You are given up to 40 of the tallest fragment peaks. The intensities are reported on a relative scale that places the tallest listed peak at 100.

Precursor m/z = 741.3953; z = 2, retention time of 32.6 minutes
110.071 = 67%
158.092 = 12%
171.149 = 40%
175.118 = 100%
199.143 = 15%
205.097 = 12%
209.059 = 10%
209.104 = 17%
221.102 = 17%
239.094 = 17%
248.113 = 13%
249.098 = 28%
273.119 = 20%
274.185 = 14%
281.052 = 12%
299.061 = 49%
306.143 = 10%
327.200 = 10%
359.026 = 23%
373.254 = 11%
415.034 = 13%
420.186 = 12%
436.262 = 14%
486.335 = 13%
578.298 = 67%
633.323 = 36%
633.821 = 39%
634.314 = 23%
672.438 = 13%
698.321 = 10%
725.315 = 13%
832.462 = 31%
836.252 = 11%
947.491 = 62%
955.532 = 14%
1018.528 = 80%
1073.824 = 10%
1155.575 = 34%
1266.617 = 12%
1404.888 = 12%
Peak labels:
y1 175.118
y2 274.185
y3 373.254
y4 486.335
y6 672.438
y7 832.462
y8 947.491
y9 1018.528
y10 1155.575
y10++ 578.298
b2 199.143
b3 327.200
y1-NH3 158.092
y11-NH3 1266.617
y11-H2O++ 633.323
y11-NH3++ 633.821
a2 171.149
int. HA 209.104
immonium H 110.071
Interpretation: VVQHADC(cam)SVLVVR
Match probability: 0.99
Molecular formula: C63H108N20O19S
Calculated monoisotopic mass: 1480.7820 Da
Precursor error: -4.0 ppm
Matched intensity: 66%
Cleavages seen: 10 of 12
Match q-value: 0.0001
Species: Nitrospira moscoviensis
Order taken from the database: S8-V9

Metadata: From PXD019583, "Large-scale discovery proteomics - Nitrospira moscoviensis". The sample was prepared from Nitrospira moscoviensis. Peptides were produced with trypsin as the protease. Acquisition instrument: Q Exactive.